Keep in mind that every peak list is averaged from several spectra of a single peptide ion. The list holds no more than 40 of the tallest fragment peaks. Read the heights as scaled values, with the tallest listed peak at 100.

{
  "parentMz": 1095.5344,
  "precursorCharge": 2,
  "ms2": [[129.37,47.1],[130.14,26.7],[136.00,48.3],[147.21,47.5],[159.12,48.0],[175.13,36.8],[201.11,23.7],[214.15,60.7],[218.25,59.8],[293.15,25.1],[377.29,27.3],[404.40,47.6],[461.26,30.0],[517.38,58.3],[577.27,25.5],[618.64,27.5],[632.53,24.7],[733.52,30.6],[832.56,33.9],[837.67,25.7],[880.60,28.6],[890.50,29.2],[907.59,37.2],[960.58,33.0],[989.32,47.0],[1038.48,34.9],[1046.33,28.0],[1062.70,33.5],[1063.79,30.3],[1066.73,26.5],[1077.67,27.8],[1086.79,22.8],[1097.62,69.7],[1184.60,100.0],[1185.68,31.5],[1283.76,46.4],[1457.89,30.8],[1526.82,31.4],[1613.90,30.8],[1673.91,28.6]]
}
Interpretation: VNYEASGWVSHQVTDLWAK
Posterior probability: 99%
Formula: C100H144N26O30
Explained intensity: 75%
Bond coverage: 16 of 18
Residues whose order the peaks leave open: E4-A5, G7-W8
Ions assigned: 136.00 -> imm. Y; 147.21 -> y1; 159.12 -> imm. W; 201.11 -> y2-NH3; 214.15 -> b2; 218.25 -> y2; 377.29 -> b3; 404.40 -> y3; 517.38 -> y4; 577.27 -> b5; 632.53 -> y5; 733.52 -> y6; 832.56 -> y7; 837.67 -> b15++; 890.50 -> b8-NH3; 907.59 -> y16++ or b8; 960.58 -> y8; 989.32 -> y17++; 1046.33 -> y18++; 1086.79 -> p-H2O++; 1097.62 -> y9; 1184.60 -> y10; 1185.68 -> y10 isotope; 1283.76 -> y11; 1457.89 -> b13; 1526.82 -> y13; 1613.90 -> y14; 1673.91 -> b15

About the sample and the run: The biological material was derived from Zea mays. The spectra were recorded with HCD fragmentation. MS2 resolution: low (0.5 m/z tolerance).